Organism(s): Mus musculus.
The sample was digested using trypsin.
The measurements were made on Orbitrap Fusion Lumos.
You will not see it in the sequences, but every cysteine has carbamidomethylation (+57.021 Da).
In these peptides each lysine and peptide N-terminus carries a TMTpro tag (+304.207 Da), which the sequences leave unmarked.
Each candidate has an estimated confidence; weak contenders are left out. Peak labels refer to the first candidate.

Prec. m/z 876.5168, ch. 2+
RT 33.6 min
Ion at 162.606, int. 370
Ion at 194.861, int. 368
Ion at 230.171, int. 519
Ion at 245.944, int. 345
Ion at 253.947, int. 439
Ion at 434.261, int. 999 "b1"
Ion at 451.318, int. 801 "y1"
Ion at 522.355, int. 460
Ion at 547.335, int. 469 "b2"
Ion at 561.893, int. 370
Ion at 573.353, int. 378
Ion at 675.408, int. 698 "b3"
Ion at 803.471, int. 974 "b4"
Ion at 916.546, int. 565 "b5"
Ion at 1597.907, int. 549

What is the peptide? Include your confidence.
ELQQLQQEK, probability 0.99

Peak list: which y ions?
y1.

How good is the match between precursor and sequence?
The theoretical m/z is 876.5110, which gives an error of +6.6 ppm.